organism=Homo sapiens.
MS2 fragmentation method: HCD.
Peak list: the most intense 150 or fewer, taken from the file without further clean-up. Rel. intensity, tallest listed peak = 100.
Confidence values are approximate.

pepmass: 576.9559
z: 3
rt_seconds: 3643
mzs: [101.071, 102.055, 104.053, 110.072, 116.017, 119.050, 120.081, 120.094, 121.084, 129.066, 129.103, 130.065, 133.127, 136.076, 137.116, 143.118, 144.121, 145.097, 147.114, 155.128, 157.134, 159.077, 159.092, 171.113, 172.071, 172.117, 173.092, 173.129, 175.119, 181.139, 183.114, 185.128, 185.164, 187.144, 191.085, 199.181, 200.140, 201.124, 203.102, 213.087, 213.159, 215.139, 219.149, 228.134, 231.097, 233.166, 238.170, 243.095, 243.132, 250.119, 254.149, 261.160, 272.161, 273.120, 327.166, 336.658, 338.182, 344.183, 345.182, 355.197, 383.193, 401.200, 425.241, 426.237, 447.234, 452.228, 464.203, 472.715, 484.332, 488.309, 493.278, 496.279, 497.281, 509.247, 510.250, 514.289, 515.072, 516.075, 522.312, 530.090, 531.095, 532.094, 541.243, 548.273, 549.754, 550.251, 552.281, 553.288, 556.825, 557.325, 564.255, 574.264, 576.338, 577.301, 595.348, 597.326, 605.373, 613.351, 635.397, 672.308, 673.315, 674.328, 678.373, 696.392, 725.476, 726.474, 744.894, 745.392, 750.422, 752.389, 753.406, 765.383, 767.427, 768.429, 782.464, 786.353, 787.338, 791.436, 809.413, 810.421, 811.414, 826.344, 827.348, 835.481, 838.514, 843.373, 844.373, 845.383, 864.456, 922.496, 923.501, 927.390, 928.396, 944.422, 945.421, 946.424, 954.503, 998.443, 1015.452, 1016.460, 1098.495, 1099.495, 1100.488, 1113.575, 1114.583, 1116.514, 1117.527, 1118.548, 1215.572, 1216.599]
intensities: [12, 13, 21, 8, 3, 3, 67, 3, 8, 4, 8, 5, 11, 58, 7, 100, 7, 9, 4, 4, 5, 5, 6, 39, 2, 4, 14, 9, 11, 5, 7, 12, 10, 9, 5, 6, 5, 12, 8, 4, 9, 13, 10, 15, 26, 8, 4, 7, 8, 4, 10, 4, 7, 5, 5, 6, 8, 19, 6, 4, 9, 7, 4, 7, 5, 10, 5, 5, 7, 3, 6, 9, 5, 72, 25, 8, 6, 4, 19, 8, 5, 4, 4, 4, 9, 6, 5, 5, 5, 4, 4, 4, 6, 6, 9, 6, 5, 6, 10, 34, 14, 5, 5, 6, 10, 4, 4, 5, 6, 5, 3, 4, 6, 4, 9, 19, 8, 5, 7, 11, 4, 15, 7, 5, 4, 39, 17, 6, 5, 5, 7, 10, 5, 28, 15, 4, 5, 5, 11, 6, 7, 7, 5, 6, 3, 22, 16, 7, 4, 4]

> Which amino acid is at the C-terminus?
Arginine, i.e. R.

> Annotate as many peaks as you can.
  175.119 y1
  338.182 y2
  452.228 y3
  509.247 y4
  672.308 y5
  336.658 y5^2
  786.353 y6
  843.373 y7
  944.422 y8
  472.715 y8^2
  1015.452 y9
  1116.514 y10
  1215.572 y11
  171.113 b2
  272.161 b3
  401.200 b4
  514.289 b5
  613.351 b6
  826.344 y7-17
  927.390 y8-17
  464.203 y8-17^2
  998.443 y9-17
  1098.495 y10-18
  549.754 y10-18^2
  254.149 b3-18
  383.193 b4-18
  496.279 b5-18
  595.348 b6-18
  696.392 b7-18
  767.427 b8-18
  143.118 a2
  145.097 TA-28 internal
  159.077 TG internal
  172.071 GN internal
  173.092 TA internal
  173.129 VT-28 internal
  183.114 VT-18 internal
  185.164 LV-28 internal
  187.144 LT-28 internal
  201.124 VT internal
  203.102 TE-28 internal
  213.087 TE-18 internal
  213.159 LV internal
  215.139 LT internal
  231.097 TE internal
  243.132 EL internal
  273.120 TGN internal
  344.183 LTE internal
  102.055 E immonium
  136.076 Y immonium
  144.121 a2 isotope
  172.117 b2 isotope
  497.281 b5-18 isotope
  510.250 y4 isotope
  550.251 y10-18^2 isotope
  673.315 y5 isotope
  768.429 b8-18 isotope
  827.348 y7-17 isotope
  844.373 y7 isotope
  845.383 y7 2nd isotope
  928.396 y8-17 isotope
  945.421 y8 isotope
  946.424 y8 2nd isotope
  1016.460 y9 isotope
  1099.495 y10-18 isotope

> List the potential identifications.
GLTELVTATGNYGNYR
How sure: firm